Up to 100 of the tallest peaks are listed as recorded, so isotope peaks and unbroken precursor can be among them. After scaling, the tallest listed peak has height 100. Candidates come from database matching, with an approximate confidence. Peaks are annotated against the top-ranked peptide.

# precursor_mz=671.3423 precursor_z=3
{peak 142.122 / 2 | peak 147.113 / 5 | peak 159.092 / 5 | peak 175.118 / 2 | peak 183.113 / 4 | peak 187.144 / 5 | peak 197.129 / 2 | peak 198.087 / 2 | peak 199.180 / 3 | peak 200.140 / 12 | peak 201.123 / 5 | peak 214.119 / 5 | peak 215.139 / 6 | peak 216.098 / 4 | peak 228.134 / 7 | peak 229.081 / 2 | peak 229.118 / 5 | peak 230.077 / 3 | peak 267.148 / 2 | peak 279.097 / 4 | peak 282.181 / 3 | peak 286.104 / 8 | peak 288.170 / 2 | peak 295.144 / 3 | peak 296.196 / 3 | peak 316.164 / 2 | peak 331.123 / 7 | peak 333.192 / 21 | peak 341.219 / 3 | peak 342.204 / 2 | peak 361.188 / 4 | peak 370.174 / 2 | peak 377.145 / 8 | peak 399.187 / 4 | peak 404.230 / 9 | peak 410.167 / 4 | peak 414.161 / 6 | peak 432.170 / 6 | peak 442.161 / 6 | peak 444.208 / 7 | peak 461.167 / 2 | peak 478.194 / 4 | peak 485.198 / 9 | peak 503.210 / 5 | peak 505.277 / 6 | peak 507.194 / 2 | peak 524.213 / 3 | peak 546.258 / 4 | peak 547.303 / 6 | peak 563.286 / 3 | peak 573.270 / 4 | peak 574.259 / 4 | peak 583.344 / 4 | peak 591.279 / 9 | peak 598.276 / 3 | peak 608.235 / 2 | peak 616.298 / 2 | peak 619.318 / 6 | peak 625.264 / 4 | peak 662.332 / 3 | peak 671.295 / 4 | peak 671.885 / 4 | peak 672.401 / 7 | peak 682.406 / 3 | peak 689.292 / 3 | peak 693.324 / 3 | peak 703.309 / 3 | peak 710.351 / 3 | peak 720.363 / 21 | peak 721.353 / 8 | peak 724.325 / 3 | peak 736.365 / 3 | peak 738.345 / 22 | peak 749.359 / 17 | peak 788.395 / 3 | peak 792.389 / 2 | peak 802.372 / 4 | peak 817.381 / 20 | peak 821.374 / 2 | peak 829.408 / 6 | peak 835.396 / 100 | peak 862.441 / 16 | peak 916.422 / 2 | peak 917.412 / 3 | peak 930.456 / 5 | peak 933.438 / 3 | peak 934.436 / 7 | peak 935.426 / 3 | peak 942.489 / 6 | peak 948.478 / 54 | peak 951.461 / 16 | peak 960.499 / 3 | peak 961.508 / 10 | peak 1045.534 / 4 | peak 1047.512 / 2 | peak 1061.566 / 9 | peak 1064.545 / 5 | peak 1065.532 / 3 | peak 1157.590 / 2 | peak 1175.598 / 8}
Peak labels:
147.11: y1
333.19: y2
404.23: y3
505.28: y4
619.32: y5
720.36: y6
835.40: y7
948.48: y8
1061.57: y9
1175.60: y10
215.14: b2
444.21: b4
591.28: b5
738.35: b6
951.46: b8
1064.55: b9
316.16: y2-NH3
817.38: y7-H2O
1157.59: y10-H2O
197.13: b2-H2O
573.27: b5-H2O
934.44: b8-NH3
1047.51: b9-NH3
187.14: a2
563.29: a5
710.35: a6
198.09: int. TN-H2O
200.14: int. NL-CO
201.12: int. LD-CO
214.12: int. VN
216.10: int. TN
228.13: int. NL
229.12: int. LD
230.08: int. ND
267.15: int. FF-CO
295.14: int. FF
331.12: int. TND
341.22: int. NLL
342.20: int. LLD
361.19: int. FVN
377.15: int. NDF
432.17: int. DTNT
478.19: int. TNDF
524.21: int. NDFF
159.09: W immonium
Proposed sequence: LTNDFFVNLLDTNTAWK
Posterior probability: 0.99
Also possible: none
Matched intensity: 65%; Backbone bonds with an ion: 14 of 16; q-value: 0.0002; Species: Sordaria macrospora; Stretches of unproven order: L1-T2, N3-D4

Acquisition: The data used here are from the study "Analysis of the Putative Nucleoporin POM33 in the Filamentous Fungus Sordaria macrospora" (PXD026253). Sampled organism(s): Sordaria macrospora. Mycelium grown 3 d in liquid BMM; anti-TagRFP-T immunoprecipitation on Protein G Dynabeads; SDS-PAGE, lanes cut into 4 pieces, tryptic in-gel digestion, C18 StageTips; nanoLC C18 94 min gradient, Q Exactive HF, top10 HCD DDA; MaxQuant LFQ. Experimental condition: material: mycelium; medium: biomalt maize medium (BMM), liquid; time: 3 days growth; extract: anti-TagRFP-T pulldown, in-gel tryptic digest. For digestion, trypsin was used. Acquisition instrument: Q Exactive HF. Peaks come from MaxQuant's processed lists, in which most multiply charged fragments are given as 1+.